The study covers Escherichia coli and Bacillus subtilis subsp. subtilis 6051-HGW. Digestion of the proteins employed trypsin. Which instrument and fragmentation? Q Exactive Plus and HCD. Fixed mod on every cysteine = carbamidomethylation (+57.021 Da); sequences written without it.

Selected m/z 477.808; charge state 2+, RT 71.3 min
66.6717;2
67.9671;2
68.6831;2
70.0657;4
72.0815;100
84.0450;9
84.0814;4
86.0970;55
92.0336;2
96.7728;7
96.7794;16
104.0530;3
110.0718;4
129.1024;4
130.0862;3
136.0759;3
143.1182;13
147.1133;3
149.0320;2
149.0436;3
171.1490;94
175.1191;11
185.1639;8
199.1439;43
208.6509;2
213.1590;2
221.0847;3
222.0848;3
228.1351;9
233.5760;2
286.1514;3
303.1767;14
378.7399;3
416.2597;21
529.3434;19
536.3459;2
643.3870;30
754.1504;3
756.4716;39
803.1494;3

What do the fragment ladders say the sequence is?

Since the precursor at m/z 477.808 has charge 2+, its neutral mass is 953.601 Da.

In the y series, reading runs from the C-terminus and begins at water plus a proton (19.018):
y1 175.1191: +156.1013 = R
y2 303.1767: +128.0576 = Q
y3 416.2597: +113.0830 = L/I
y4 529.3434: +113.0837 = L/I
y5 643.3870: +114.0436 = N
y6 756.4716: +113.0846 = L/I
Last y ion to whole peptide (MH+): 198.14 = possibly V + V

Together the steps give <gap 198.14>LNLLQR, with each open stretch written as its mass. L is written for L/I.

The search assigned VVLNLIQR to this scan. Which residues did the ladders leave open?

198.14 = VV (calculated 198.137)
Its calculated mass is 953.602 Da, and the precursor gives 953.601.

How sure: very strong
Peak annotations: y1 at 175.1191 | y2 at 303.1767 | y3 at 416.2597 | y4 at 529.3434 | y5 at 643.3870 | y6 at 756.4716 | y6++ at 378.7399 | b2 at 199.1439 | y2-NH3 at 286.1514 | a2 at 171.1490 | VL-CO internal at 185.1639 | VL internal at 213.1590 | LN internal at 228.1351 | imm(V) at 72.0815 | imm(Q-NH3) at 84.0450 | imm(L/I) at 86.0970